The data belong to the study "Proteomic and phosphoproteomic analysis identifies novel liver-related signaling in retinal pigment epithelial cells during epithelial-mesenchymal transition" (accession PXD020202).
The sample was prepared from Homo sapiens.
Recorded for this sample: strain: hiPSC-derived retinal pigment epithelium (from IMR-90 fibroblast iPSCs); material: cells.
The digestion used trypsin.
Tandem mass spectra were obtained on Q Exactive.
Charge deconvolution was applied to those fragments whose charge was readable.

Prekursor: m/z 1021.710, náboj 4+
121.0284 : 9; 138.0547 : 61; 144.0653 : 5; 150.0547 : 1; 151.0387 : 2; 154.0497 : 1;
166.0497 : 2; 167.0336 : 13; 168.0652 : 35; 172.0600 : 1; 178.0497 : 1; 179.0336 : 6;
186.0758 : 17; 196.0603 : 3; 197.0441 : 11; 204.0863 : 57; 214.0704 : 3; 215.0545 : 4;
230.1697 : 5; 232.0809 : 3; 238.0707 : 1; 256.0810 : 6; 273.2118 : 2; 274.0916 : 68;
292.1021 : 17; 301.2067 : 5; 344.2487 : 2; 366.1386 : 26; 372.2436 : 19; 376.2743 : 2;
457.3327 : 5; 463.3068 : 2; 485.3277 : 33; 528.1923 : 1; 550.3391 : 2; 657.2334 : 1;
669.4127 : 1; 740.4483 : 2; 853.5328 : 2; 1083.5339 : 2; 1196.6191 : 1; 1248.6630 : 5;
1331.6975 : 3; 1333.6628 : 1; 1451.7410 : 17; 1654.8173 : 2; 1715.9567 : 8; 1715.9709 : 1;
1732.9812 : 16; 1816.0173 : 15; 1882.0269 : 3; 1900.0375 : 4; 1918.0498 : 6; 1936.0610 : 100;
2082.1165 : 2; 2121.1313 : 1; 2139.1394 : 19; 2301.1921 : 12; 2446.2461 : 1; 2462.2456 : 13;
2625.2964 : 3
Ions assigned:
y1: 376.2743
y2: 463.3068
y3: 550.3391
y10: 1248.6630
b1: 301.2067
b2: 372.2436
b3: 485.3277
b5: 669.4127
b6: 740.4483
b7: 853.5328
a1: 273.2118
a2: 344.2487
a3: 457.3327
HexNAc fragment: 138.0547
HexNAc fragment: 144.0653
HexNAc-2H2O: 168.0652
HexNAc-H2O: 186.0758
HexNAc: 204.0863
NeuAc-H2O: 274.0916
NeuAc: 292.1021
HexHexNAc: 366.1386
Hex2HexNAc: 528.1923
HexHexNAcNeuAc: 657.2334
Y0: 1732.9812
Y1: 1936.0610
Y1+Fuc: 2082.1165
Y2: 2139.1394
Y3: 2301.1921
Y5: 2625.2964
whole tag: 230.1697
Putative peptide: (+229.16)-AAIPSALDTN(+2350.83)SSK(+229.16)
Probability correct: 90%
Next best: nothing close
Calculated monoisotopic mass: 4082.8076 Da
Bonds covered: 9 of 12
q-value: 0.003
Protein: Galectin-3-binding protein (LGALS3BP, Q08380)
Protein positions: 542-554
Taxon: Homo sapiens
Precursor neutral mass: 4082.811 Da
Order not fixed by the main ion series: P4-S5, D8-N10